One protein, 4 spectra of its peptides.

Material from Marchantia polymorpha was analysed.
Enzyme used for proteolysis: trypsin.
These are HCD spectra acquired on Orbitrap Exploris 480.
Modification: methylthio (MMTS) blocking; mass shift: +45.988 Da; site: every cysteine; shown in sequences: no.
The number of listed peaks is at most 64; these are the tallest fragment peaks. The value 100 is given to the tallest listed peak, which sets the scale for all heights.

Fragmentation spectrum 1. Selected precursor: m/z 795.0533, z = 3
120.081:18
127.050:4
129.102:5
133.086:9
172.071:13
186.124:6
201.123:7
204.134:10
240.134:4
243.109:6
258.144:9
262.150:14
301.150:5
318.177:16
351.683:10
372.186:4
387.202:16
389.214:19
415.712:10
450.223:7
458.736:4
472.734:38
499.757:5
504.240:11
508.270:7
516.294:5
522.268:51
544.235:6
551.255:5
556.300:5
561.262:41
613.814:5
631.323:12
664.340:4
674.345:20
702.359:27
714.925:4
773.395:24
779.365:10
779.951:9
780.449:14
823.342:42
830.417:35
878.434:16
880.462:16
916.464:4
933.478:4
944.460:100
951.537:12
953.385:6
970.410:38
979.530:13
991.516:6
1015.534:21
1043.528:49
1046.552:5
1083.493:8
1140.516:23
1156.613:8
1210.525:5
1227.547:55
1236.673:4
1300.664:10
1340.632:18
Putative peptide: M[Oxidation]RVLDAAGNVISGLFCIGDANGK
Estimated confidence: 0.99
Peak labels: [(944.460, "b9"), (1227.547, "y12"), (522.268, "b10 2+"), (1043.528, "b10"), (823.342, "y8"), (561.262, "y6"), (970.410, "y9"), (472.734, "b9 2+"), (830.417, "b8"), (702.359, "b6"), (773.395, "b7"), (1140.516, "y11"), (1015.534, "a10"), (674.345, "y7"), (389.214, "y4"), (1340.632, "y13"), (120.081, "immonium F"), (387.202, "b7 2+"), (880.462, "b9-CH4SO"), (318.177, "y3"), (172.071, "int(GN)"), (979.530, "b10-CH4SO"), (631.323, "b5"), (504.240, "y5"), (204.134, "y2"), (415.712, "b8 2+"), (1300.664, "b13"), (351.683, "b6 2+"), (258.144, "int(ISG)"), (1083.493, "y10"), (1156.613, "b11"), (201.123, "int(IS)"), (243.109, "int(AGN)"), (544.235, "y6-NH3"), (953.385, "y9-NH3"), (186.124, "y2-H2O"), (301.150, "y3-NH3"), (516.294, "b4"), (129.102, "y1-H2O"), (1210.525, "y12-NH3"), (613.814, "b12-NH3 2+"), (372.186, "y4-NH3"), (240.134, "int(ISG-H2O)"), (916.464, "a9"), (1236.673, "b13-CH4SO")]

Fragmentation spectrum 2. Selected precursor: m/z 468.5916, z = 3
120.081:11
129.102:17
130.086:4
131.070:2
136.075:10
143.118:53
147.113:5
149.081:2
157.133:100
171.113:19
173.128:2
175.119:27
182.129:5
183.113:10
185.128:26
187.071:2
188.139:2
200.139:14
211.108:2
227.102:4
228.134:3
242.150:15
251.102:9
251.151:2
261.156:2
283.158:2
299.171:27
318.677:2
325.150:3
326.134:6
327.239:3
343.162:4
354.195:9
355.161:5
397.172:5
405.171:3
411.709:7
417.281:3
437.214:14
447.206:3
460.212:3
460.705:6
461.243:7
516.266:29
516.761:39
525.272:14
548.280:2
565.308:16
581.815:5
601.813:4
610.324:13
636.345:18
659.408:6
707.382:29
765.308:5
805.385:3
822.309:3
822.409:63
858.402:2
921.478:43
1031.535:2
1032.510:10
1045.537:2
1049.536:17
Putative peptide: ALGIQVDAAKFDR
Estimated confidence: 0.99
Peak labels: [(157.133, "a2"), (822.409, "y7"), (143.118, "int(LG-CO)"), (921.478, "y8"), (516.761, "y9-NH3 2+"), (516.266, "y9-H2O 2+"), (707.382, "y6"), (175.119, "y1"), (299.171, "int(GIQ)"), (185.128, "b2"), (171.113, "int(LG)"), (636.345, "y5"), (1049.536, "y9"), (565.308, "y4"), (242.150, "b3"), (200.139, "int(AK)"), (525.272, "y9 2+"), (437.214, "y3"), (610.324, "y11 2+"), (120.081, "immonium F"), (1032.510, "y9-NH3"), (354.195, "y6 2+"), (461.243, "y8 2+"), (411.709, "y7 2+"), (581.815, "y10 2+"), (343.162, "int(QVD)"), (601.813, "y11-NH3 2+"), (805.385, "y7-NH3"), (228.134, "int(QV)"), (318.677, "y5 2+"), (187.071, "int(DA)"), (1031.535, "y9-H2O"), (283.158, "y4 2+"), (548.280, "y4-NH3")]

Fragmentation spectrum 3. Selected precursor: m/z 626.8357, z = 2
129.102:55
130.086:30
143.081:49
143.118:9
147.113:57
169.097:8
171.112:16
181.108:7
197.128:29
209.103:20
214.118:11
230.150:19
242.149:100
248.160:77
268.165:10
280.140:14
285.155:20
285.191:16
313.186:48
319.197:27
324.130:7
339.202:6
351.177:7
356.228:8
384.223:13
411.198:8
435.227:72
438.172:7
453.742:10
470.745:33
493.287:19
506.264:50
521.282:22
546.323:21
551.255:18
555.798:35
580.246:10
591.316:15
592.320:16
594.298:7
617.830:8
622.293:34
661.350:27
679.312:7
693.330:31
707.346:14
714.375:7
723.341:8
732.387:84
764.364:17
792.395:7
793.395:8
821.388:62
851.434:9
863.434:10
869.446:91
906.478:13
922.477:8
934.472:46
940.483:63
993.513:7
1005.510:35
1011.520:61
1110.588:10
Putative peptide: AAVAAHADNLATK
Estimated confidence: 0.99
Peak labels: [(242.149, "b3"), (869.446, "y8"), (732.387, "y7"), (248.160, "y2"), (435.227, "y8 2+"), (940.483, "y9"), (821.388, "b9"), (1011.520, "y10"), (147.113, "y1"), (129.102, "y1-H2O"), (506.264, "y10 2+"), (143.081, "b2"), (313.186, "b4"), (934.472, "b10"), (1005.510, "b11"), (555.798, "y11 2+"), (470.745, "y9 2+"), (130.086, "y1-NH3"), (661.350, "y6"), (319.197, "y3"), (521.282, "b6"), (546.323, "y5"), (209.103, "int(AH)"), (230.150, "y2-H2O"), (493.287, "a6"), (592.320, "b7"), (171.112, "int(AV)"), (285.191, "a4"), (591.316, "y12 2+"), (707.346, "b8"), (280.140, "int(AAH)"), (384.223, "b5"), (906.478, "a10"), (1110.588, "y11"), (851.434, "y8-H2O"), (143.118, "int(AV-CO)"), (922.477, "y9-H2O"), (411.198, "b9 2+"), (356.228, "a5"), (617.830, "parent-H2O 2+"), (793.395, "a9"), (438.172, "int(HADN)"), (181.108, "int(AH-CO)"), (324.130, "int(HAD)"), (714.375, "y7-H2O"), (351.177, "int(AAHA)"), (993.513, "y10-H2O")]

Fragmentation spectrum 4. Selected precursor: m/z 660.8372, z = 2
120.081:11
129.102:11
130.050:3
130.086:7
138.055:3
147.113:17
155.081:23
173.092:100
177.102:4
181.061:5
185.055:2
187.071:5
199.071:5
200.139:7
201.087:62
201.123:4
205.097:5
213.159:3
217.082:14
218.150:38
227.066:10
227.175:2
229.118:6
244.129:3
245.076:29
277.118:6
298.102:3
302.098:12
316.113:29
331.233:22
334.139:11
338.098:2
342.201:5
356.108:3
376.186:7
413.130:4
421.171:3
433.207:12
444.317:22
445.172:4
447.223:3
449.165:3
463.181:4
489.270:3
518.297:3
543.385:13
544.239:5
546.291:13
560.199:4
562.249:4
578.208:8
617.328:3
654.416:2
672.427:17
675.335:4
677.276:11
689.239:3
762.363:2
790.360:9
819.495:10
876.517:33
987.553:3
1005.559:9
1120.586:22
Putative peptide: AEDEGFEVLIAK
Estimated confidence: 0.99
Peak labels: [(173.092, "a2"), (201.087, "b2"), (218.150, "y2"), (876.517, "y8"), (316.113, "b3"), (245.076, "int(ED)"), (331.233, "y3"), (444.317, "y4"), (1120.586, "y10"), (672.427, "y6"), (147.113, "y1"), (217.082, "int(ED-CO)"), (543.385, "y5"), (433.207, "int(GFEV)"), (302.098, "int(DEG)"), (334.139, "int(EGF)"), (129.102, "y1-H2O"), (120.081, "immonium F"), (819.495, "y7"), (227.066, "int(ED-H2O)"), (1005.559, "y9"), (130.086, "y1-NH3"), (376.186, "int(FEV)"), (200.139, "y2-H2O"), (277.118, "int(FE)"), (229.118, "int(EV)"), (342.201, "int(EVL)"), (187.071, "int(EG)"), (205.097, "int(GF)"), (177.102, "int(GF-CO)"), (201.123, "y2-NH3"), (463.181, "int(EGFE)"), (449.165, "int(DEGF)"), (213.159, "int(VL)"), (987.553, "y9-H2O"), (489.270, "int(FEVL)"), (298.102, "b3-H2O"), (654.416, "y6-H2O"), (227.175, "int(LI)")]

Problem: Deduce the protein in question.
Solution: Dihydrolipoyl dehydrogenase (AXG93_369s1030, A0A176VSI1).

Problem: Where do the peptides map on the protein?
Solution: ALGIQVDAAKFDR (159-171), AAVAAHADNLATK (172-184), MRVLDAAGNVISGLFCIGDANGK (395-417), AEDEGFEVLIAK (471-482).

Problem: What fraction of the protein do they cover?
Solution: Covered: 61 of 580 residues = 11%.